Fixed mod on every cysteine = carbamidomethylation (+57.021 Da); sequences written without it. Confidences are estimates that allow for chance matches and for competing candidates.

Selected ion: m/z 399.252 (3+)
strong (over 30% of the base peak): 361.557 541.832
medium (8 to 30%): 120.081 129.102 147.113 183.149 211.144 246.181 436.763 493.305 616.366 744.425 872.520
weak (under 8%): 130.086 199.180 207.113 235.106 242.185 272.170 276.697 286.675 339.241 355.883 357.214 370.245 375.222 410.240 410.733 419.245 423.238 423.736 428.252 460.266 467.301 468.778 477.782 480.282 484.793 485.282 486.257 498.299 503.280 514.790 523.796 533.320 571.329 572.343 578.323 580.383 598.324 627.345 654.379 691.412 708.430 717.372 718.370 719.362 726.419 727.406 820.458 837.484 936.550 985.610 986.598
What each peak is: y9 2+ 541.832, y9 3+ 361.557, y1-H2O 129.102, y8 2+ 493.305, y7 872.520, a2 183.149, y6 744.425, y7 2+ 436.763, y2 246.181, y1 147.113, b2 211.144, y5 616.366, y9-NH3 2+ 533.320, y8 985.610, y4 503.280, y6-H2O 726.419, y1-NH3 130.086, int. PLK 339.241, int. LK 242.185, int. PLKQ 467.301, y7-NH3 2+ 428.252, y3-H2O 357.214, b5 580.383, y3 375.222, y4-NH3 486.257, y8-NH3 2+ 484.793, int. LKQ 370.245
Potential peptides:
#1 IPLKQLQEVK - almost certain, 99%
PTMs: none
Molecular formula: C55H98N14O15
Theoretical neutral mass: 1194.7336 Da
Explained intensity: 77%
Observed mass: 1194.734 Da
Order taken from the database: none

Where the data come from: The sample: run type: standard. Ion dissociation was performed by HCD. The peptides are synthetic standards.